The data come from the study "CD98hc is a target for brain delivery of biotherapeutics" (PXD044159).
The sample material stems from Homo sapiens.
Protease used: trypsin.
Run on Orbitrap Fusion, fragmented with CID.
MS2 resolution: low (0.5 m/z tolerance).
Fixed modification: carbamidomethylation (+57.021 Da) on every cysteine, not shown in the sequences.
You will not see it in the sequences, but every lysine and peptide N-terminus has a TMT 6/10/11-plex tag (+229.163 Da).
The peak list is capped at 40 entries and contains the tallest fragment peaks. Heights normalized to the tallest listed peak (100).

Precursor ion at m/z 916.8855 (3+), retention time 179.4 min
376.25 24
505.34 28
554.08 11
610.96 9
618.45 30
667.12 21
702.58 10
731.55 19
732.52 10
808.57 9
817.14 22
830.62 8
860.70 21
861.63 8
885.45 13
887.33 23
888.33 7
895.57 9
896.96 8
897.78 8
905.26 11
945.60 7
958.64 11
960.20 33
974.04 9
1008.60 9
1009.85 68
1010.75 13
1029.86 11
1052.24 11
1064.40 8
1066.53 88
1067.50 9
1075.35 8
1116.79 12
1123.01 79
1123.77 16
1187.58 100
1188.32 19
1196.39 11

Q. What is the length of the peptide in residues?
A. It has 21 residues.

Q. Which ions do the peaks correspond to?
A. 376.25: y1, 505.34: y2, 618.45: y3, 731.55: y4, 830.62: y5, 958.64: y6, 1116.79: y8, 808.57: b5, 554.08: b8^2, 667.12: b10^2, 702.58: b11^2, 817.14: b13^2, 860.70: b14^2, 960.20: b16^2, 1009.85: b17^2, 1066.53: b18^2, 1123.01: b19^2, 1187.58: b20^2, 732.52: y4 iso1

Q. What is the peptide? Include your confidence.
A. IISQHQAVIIATQSAQVLLEK
Conf.: almost certain, 99%

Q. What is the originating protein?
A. Dystonin (DST, Q03001), residues 3860 to 3880.

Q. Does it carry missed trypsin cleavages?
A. Count: 0.

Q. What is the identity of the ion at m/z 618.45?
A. The signal at m/z 618.45 corresponds to y3, namely the last 3 residues (LEK), charge 1+.